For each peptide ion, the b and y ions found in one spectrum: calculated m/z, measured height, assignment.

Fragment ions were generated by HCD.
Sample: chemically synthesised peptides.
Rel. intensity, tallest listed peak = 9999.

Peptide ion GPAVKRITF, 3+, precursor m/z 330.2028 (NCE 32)
155.08; 1700 (b2)
166.09; 3999 (y1)
226.12; 400 (b3)
267.13; 900 (y2)
305.20; 300 (b6++)
332.71; 700 (y5++)
361.74; 200 (b7++)
382.24; 1500 (y6++)
417.76; 1700 (y7++)
466.29; 200 (y8++)
536.32; 2199 (y4)
664.41; 9999 (y5)
763.48; 1999 (y6)
834.52; 1300 (y7)

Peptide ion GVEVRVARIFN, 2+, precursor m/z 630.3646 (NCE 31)
133.06; 1200 (y1)
157.10; 2700 (b2)
280.13; 1999 (y2)
286.14; 2600 (b3)
434.26; 4199 (b8++)
487.80; 9999 (y8++)
490.80; 1100 (b9++)
541.31; 700 (b5)
552.32; 800 (y9++)
564.34; 4699 (b10++)
620.35; 1300 (y5)
719.42; 1800 (y6)

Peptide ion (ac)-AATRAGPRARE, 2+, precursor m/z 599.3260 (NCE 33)
375.20; 200 (y3)
412.23; 200 (b8++)
442.24; 200 (b4)
456.76; 500 (y8++)
513.28; 100 (b5)
525.80; 9999 (b10++)
570.30; 200 (b6)
756.41; 100 (y7)

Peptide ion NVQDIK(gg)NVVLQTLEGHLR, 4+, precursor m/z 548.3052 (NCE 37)
175.12; 1600 (y1)
214.12; 3601 (b2)
241.65; 400 (y4++)
288.20; 1000 (y2)
342.18; 400 (b3)
413.23; 800 (y7++)
425.26; 500 (y3)
457.20; 1600 (b4)
477.26; 500 (y8++)
482.28; 4799 (y4)
533.80; 1300 (y9++)
570.29; 500 (b5)
583.34; 1100 (y10++)
611.33; 6699 (y5)
724.41; 5000 (y6)
810.96; 300 (y13++)
812.43; 800 (b6)
825.46; 9999 (y7)
953.52; 5497 (y8)
1066.60; 3798 (y9)
1165.67; 900 (y10)

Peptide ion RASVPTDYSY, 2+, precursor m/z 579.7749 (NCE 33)
182.08; 3200 (y1)
269.11; 2600 (y2)
315.18; 200 (b3)
414.25; 3100 (b4)
489.24; 300 (b9++)
612.35; 800 (b6)
727.37; 9999 (b7)
745.30; 300 (y6)
890.44; 2099 (b8)
977.47; 1400 (b9)